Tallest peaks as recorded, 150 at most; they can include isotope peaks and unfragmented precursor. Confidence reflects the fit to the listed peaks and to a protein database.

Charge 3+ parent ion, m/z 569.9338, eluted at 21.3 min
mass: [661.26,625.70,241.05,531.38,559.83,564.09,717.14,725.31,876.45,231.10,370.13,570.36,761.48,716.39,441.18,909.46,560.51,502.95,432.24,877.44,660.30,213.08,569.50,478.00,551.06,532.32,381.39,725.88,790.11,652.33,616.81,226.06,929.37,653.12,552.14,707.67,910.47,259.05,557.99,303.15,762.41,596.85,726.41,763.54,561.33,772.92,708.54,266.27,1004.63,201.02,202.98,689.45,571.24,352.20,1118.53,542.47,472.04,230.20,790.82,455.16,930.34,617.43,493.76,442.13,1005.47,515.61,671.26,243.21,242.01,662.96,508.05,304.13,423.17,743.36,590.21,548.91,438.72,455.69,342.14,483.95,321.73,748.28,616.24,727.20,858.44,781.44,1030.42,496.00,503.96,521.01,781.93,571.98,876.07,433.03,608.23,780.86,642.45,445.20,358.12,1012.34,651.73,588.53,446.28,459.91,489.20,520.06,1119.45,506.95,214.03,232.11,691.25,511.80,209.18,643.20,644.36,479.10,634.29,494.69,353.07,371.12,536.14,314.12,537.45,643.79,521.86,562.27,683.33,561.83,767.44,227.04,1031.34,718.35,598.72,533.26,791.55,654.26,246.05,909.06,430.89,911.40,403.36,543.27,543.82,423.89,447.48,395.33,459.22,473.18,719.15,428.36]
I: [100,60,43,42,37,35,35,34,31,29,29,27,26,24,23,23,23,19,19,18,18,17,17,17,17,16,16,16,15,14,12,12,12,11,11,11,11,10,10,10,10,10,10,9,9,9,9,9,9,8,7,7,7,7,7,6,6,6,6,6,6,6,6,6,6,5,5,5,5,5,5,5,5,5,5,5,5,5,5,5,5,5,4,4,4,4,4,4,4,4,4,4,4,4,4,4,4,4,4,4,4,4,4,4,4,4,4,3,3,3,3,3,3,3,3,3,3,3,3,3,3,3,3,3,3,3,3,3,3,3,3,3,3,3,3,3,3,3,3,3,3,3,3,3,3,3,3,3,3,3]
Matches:
1. EEEAMNKDTEVERK, probability 0.99
Elemental formula: C68H114N20O29S | Precursor mass error: +0.8 ppm | Cleavages seen: 12 of 13 | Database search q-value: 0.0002 | Measured neutral mass: 1706.780 Da | Order not shown by the fragments: R13-K14
Identified fragments: 231.10: a_2, 241.05: b_2-H2O, 259.05: b_2, 266.27: y_4^2+, 303.15: y_2, 370.13: b_3-H2O, 371.12: b_3-H2O iso1, 381.39: y_6^2+, 432.24: y_3, 441.18: b_4-H2O or y_11^3+, 459.22: b_4, 502.95: y_8^2+, 531.38: y_4, 532.32: y_4 iso1, 559.83: y_9^2+, 564.09: precursor-H2O^3+, 590.21: b_5, 625.70: y_10^2+, 660.30: y_5, 661.26: y_11^2+, 716.39: y_12-H2O^2+, 725.31: y_12^2+, 761.48: y_6, 762.41: y_6 iso1, 790.11: y_13^2+, 876.45: y_7, 877.44: y_7 iso1, 929.37: b_8-H2O, 1004.63: y_8, 1005.47: y_8 iso1, 1118.53: y_9, 1119.45: y_9 iso1

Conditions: Sample source (organism): Arabidopsis thaliana. Sample details: genotype: DCS6 overexpression (YFP tag); treatment: immunoprecipitation bait DCS6 (YFP tag). Proteins were cut into peptides with trypsin. Run on Orbitrap Fusion, fragmented with HCD. Fragment tolerance: 0.5 m/z.